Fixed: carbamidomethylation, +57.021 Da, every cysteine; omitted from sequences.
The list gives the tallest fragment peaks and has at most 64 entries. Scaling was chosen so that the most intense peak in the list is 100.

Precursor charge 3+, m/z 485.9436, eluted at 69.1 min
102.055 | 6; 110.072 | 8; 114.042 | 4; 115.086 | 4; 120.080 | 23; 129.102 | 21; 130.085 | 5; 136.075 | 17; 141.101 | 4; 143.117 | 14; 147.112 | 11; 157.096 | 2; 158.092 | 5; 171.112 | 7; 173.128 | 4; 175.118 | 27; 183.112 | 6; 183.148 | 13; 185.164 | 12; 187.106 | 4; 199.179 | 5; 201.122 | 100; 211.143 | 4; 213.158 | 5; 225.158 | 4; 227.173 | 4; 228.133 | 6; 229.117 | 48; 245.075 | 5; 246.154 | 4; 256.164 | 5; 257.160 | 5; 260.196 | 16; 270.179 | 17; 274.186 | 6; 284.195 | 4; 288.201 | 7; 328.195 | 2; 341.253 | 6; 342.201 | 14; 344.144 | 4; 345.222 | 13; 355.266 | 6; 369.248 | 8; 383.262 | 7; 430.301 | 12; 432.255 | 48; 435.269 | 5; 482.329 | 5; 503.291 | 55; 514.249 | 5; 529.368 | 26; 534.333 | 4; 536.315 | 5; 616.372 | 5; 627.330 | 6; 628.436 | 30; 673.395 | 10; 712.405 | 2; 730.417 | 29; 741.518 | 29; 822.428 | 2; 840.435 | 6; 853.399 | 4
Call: VGLIDEVGGLASAVR (confidence 99%)
PTMs: none | Molecular formula: C63H110N18O21 | Precursor error: -0.2 ppm | Cleavages seen: 12 of 14 | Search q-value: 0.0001
Ions assigned: 175.118: y1; 274.186: y2; 345.222: y3; 432.255: y4; 503.291: y5; 616.372: y6; 673.395: y7; 730.417: y8; 157.096: b2; 270.179: b3; 383.262: b4; 627.330: b6; 840.435: b9; 158.092: y1-NH3; 257.160: y2-NH3; 328.195: y3-NH3; 712.405: y8-H2O; 822.428: b9-H2O; 129.102: a2; 355.266: a4; 228.133: internal GGL; 284.195: internal GLI; 342.201: internal LID; 344.144: internal DEV; 102.055: imm E

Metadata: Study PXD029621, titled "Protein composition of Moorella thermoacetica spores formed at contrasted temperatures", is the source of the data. This sample is of Moorella thermoacetica ATCC 39073 origin. Sample conditions: strain: ATCC 39073; material: spores; treatment: sporulation at 55 °C; medium: meat liver agar; extract: total spore protein extract. The proteins underwent trypsin digestion. Fragmentation by HCD; spectra measured on Exactive Plus.